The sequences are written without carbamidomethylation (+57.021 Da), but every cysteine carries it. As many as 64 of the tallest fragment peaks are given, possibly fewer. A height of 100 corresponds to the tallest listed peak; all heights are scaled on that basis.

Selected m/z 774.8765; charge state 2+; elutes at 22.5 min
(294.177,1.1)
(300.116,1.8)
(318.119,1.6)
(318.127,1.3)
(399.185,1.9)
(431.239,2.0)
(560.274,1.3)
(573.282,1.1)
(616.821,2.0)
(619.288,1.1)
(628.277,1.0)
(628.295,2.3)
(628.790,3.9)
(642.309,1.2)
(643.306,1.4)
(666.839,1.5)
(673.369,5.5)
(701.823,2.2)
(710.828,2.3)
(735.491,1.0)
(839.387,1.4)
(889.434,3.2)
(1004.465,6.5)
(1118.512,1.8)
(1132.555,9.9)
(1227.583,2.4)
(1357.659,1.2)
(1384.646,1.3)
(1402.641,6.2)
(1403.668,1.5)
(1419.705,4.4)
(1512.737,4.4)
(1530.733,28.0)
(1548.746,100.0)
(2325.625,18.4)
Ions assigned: 294.177 = y2; 300.116 = b3-H2O; 318.127 = b3; 399.185 = b4-H2O; 431.239 = y3; 560.274 = y4; 619.288 = b11-H2O^2+; 628.295 = b11^2+; 642.309 = b6-H2O; 666.839 = y11^2+; 673.369 = y5; 701.823 = b12^2+; 889.434 = y7; 1004.465 = y8; 1118.512 = b10; 1132.555 = y9; 1402.641 = b12; 1419.705 = y12; 1548.746 = precursor
Possible identities:
1) ESTVKDSELEHFK: very high
Modified residues: none; Chemical formula: C67H105N17O25; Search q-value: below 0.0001; Source protein: Uncharacterized LOC116034718 (LOC116034719, A0A8D0DDR7); Observed mass: 1547.738 Da; Order not shown by the fragments: S7-E8

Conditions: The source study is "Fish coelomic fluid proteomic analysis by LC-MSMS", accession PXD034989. Protease: trypsin. Instrument | timsTOF Pro.